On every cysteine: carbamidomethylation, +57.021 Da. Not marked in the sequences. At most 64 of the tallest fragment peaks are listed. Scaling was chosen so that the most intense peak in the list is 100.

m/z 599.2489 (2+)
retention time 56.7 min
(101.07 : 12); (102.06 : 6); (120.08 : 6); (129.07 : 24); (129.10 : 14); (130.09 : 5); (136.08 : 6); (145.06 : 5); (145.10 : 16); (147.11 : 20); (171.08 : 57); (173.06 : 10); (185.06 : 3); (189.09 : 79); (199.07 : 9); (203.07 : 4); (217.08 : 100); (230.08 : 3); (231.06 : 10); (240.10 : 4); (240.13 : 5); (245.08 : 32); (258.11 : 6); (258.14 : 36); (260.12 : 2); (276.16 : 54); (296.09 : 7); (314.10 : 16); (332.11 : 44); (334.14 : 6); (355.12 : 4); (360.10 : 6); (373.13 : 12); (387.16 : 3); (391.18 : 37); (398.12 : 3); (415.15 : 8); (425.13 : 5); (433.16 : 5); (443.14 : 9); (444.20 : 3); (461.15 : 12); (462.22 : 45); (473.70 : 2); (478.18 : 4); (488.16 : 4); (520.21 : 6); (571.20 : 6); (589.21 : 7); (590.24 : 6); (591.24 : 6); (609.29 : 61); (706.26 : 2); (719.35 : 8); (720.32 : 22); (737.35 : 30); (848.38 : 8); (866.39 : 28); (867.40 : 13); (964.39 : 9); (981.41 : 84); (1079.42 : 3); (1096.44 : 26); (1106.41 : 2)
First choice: TDDEQFADEK
Conf.: almost certain, 99%
PTMs: none; Chemical formula: C49H72N12O23; Theoretical neutral mass: 1196.4833 Da; Matched intensity: 82%; Bond coverage: 9 of 9; Source protein: Calcium-binding protein 39-like (CAB39L, Q9H9S4); Location: 313-322; Organism: Homo sapiens; Residues whose order the peaks leave open: none
Peak assignments:
217.08 b2
981.41 y8
189.09 a2
609.29 y5
276.16 y2
462.22 y4
332.11 b3
391.18 y3
258.14 y2-H2O
245.08 int(DE)
737.35 y6
866.39 y7
1096.44 y9
720.32 y6-NH3
147.11 y1
314.10 b3-H2O
129.10 y1-H2O
461.15 b4
373.13 int(DEQ)
101.07 Q immonium
231.06 int(DD)
964.39 y8-NH3
199.07 b2-H2O
443.14 b4-H2O
848.38 y7-H2O
589.21 b5
258.11 int(EQ)
334.14 int(FAD)
120.08 F immonium
102.06 E immonium
520.21 int(DEQF)
590.24 precursor-H2O 2+
571.20 b5-H2O
360.10 int(DDE)
130.09 y1-NH3
433.16 a4
203.07 int(DD-CO)
240.10 int(EQ-H2O)
488.16 int(DDEQ)
355.12 int(DEQ-H2O)
1079.42 y9-NH3

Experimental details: Material from Homo sapiens was analysed. The sample: material: prostate tissue (FFPE); method: Super-SILAC spike-in, Q Exactive; extract: whole cell protein extract, FASP, SAX fractionated. Enzymatic digestion was performed using trypsin. Note that fragmentation was by HCD.